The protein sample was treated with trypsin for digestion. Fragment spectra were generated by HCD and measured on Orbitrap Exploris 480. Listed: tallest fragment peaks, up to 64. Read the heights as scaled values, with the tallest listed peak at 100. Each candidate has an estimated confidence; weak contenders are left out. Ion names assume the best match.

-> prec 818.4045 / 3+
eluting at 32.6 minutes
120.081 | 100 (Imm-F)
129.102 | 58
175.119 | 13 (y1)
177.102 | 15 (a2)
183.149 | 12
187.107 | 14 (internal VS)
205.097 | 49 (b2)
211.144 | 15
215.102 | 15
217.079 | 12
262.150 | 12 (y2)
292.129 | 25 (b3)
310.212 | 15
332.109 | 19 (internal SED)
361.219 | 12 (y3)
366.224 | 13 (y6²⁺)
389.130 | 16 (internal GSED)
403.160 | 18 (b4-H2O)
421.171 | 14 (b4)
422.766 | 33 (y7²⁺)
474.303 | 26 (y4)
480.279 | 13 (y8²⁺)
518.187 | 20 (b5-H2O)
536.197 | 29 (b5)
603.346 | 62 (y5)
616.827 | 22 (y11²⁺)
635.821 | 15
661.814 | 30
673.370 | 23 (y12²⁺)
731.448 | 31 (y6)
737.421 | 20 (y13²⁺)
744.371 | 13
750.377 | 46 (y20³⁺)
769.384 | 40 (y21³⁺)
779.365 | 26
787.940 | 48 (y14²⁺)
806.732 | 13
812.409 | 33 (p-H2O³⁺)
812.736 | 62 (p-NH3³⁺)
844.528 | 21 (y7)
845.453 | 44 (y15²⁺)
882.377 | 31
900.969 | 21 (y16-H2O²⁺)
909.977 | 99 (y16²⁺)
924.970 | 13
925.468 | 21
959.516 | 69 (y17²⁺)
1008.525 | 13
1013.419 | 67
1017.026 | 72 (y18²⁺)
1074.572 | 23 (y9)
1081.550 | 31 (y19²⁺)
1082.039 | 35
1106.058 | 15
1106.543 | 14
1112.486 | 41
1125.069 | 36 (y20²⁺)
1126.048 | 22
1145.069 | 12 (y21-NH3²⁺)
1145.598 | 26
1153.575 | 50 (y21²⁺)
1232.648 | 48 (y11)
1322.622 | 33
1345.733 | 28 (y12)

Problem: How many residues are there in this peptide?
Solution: Peptide length = 22 residues.

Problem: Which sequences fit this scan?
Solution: FGSEDVEDTKLSADDLKELVSR (0.99)
Probably mixed in: DVTPLVMCPTEYNR (2+), giving 215.102 -> b2 | 779.365 -> y6 | 882.377 -> y7 | 1013.419 -> y8 | 1112.486 -> y9 | 1322.622 -> y11